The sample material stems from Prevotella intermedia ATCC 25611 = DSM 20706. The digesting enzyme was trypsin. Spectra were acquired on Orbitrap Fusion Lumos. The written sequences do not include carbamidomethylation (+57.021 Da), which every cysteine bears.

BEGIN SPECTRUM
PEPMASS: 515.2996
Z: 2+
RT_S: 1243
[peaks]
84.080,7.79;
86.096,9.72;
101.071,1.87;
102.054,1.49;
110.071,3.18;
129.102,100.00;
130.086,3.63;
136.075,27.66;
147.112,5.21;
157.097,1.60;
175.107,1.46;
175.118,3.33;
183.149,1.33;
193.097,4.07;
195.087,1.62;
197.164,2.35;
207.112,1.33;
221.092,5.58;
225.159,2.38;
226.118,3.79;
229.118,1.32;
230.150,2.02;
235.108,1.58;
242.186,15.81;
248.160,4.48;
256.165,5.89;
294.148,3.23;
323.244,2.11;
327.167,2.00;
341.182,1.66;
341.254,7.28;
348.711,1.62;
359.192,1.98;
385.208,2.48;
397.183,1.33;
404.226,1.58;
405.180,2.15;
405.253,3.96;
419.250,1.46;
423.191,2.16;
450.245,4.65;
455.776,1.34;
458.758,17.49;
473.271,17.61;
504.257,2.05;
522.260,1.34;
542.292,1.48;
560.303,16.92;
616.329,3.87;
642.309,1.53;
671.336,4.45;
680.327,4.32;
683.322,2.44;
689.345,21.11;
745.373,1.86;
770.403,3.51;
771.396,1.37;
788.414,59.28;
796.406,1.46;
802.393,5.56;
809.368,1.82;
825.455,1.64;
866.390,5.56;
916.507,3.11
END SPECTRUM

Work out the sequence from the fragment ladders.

Given a precursor m/z of 515.2996 and a charge of 2+, the neutral mass equals 1028.585 Da.

y series, C-terminal end first, starting from the mass of water plus a proton (19.018):
y1 147.112: +128.094 = K
y2 248.160: +101.048 = T
y4 473.271: +225.111 = tentatively P + Q, order unknown
y5 560.303: +87.032 = S
y6 689.345: +129.042 = E
y7 788.414: +99.069 = V
y8 916.507: +128.093 = K
How far from the last y ion to MH+? 113.08 = L/I

Starting from a proton (1.007), the b series reads from the N-terminus:
b2 242.186: +241.179 = tentatively K + L/I, order unknown
b3 341.254: +99.068 = V

Putting the steps together: LKVES[225.111 Da]TK. This is not a full sequence. L stands for leucine or isoleucine, which have the same mass.

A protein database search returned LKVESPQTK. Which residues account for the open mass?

Gap 225.111 -> PQ (225.111)
Total: 1028.587 Da calculated, 1028.585 Da from the precursor.

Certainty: 0.99
Explained peaks:
mz,ion
84.08,imm. K-NH3
86.10,imm. L/I
101.07,imm. Q
102.05,imm. E
129.10,y1-H2O
130.09,y1-NH3
147.11,y1
225.16,b2-NH3
226.12,int. PQ
229.12,int. VE
230.15,y2-H2O
242.19,b2
248.16,y2
323.24,b3-H2O
327.17,int. PQT
341.25,b3
359.19,y3-NH3
450.25,y8-NH3^2
458.76,y8^2
473.27,y4
542.29,y5-H2O
560.30,y5
671.34,y6-H2O
689.35,y6
770.40,y7-H2O
788.41,y7
916.51,y8
Further peaks fit a co-eluting peptide: YGEGTVEM(+15.99)K, 2+, precursor 515.23. Ions: b2 221.09, y2 294.15, y3 423.19, y4 522.26, y6 680.33, y7 809.37, y8 866.39